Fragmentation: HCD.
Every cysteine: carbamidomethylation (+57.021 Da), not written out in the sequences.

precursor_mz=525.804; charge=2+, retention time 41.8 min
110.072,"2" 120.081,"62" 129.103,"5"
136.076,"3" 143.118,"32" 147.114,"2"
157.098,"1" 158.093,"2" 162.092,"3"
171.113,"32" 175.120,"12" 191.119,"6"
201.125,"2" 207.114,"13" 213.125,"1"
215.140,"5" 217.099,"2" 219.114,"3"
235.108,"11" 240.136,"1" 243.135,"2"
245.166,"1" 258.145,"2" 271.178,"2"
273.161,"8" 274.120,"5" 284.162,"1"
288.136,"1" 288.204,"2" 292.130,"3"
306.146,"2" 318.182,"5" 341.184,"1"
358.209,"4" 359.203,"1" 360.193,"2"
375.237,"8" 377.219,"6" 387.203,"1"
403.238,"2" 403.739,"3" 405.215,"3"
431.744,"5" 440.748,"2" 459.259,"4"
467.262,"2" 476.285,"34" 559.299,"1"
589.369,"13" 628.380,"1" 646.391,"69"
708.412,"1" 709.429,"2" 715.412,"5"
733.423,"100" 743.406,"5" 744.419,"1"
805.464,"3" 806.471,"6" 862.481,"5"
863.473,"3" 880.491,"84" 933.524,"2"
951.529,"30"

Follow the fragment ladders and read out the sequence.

From precursor m/z 525.804 and charge 2+, the neutral mass comes to 1049.593 Da.

The y ions, taken from the C-terminus, build up from water plus a proton (19.018):
y1 175.120: +156.102 = R
y2 288.204: +113.084 = L/I
y3 375.237: +87.033 = S
y4 476.285: +101.048 = T
y5 589.369: +113.084 = L/I
y6 646.391: +57.022 = G
y7 733.423: +87.032 = S
y8 880.491: +147.068 = F
y9 951.529: +71.038 = A
Subtracting the last y ion from MH+: 99.07 = V

We read the b series from the N-terminus, starting from a proton (1.007):
b2 171.113: +170.106 = maybe A + V, or G + L/I; order not shown
b3 318.182: +147.069 = F
b4 405.215: +87.033 = S

Match: VAFSGITSLR, calculated mass 1049.587 Da. The ladders do not distinguish L from I.

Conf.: very high
Peaks accounted for: y7 = 733.42; y8 = 880.49; y6 = 646.39; Imm-F = 120.08; y4 = 476.29; b2 = 171.11; a2 = 143.12; y9 = 951.53; y5 = 589.37; FS-CO internal = 207.11; y1 = 175.12; FS internal = 235.11; y3 = 375.24; AF-CO internal = 191.12; a4 = 377.22; y7-H2O = 715.41; y8-H2O = 862.48; y8-H2O++ = 431.74; FSG-H2O internal = 274.12; IT internal = 215.14; b3 = 318.18; y3-NH3 = 358.21; y4-NH3 = 459.26; FSG internal = 292.13; AF internal = 219.11; y8-NH3 = 863.47; b4 = 405.22; y8++ = 440.75; y2 = 288.20; y2-NH3 = 271.18; SGI internal = 258.15; FS-H2O internal = 217.10; y9-H2O++ = 467.26; AFS internal = 306.15; y1-NH3 = 158.09; SL internal = 201.13; y9-H2O = 933.52; SGI-H2O internal = 240.14; AFS-H2O internal = 288.14; b4-H2O = 387.20; y6-H2O = 628.38